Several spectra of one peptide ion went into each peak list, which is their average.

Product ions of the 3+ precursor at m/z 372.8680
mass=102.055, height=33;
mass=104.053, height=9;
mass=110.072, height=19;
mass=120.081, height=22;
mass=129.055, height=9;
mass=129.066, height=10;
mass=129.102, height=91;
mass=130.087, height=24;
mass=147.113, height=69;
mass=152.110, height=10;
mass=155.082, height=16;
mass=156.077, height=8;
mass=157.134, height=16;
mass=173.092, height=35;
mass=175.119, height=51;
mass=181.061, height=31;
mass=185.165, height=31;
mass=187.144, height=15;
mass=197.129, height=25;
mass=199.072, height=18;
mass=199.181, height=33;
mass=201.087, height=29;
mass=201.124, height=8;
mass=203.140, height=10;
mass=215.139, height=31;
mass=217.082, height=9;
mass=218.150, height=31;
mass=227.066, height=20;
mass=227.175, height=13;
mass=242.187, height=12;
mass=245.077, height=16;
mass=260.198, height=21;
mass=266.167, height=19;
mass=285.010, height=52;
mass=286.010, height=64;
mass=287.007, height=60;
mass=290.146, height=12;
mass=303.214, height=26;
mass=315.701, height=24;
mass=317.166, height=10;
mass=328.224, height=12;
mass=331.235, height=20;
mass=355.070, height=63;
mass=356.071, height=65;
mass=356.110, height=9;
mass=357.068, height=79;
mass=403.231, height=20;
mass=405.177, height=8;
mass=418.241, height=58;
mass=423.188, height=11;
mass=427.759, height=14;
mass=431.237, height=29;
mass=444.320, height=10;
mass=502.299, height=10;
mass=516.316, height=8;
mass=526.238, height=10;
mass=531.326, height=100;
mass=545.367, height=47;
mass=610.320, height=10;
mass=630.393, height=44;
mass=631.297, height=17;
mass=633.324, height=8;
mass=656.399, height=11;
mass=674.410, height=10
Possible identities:
  EDEIVIDRK [0.99]
Theoretical neutral mass: 1115.5823 Da; Protein's organism: Escherichia coli
Peak identities:
147.113  y1+
303.214  y2+
152.110  y2++
418.241  y3+
531.326  y4+
266.167  y4++
630.393  y5+
315.701  y5++
245.077  b2+
129.102  y1-H2O+
130.087  y1-NH3+
427.759  y7-H2O++
227.066  b2-H2O+
356.110  b3-H2O+
102.055  a1+
217.082  a2+

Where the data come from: The sample originates from Escherichia coli. Precursors were fragmented using HCD.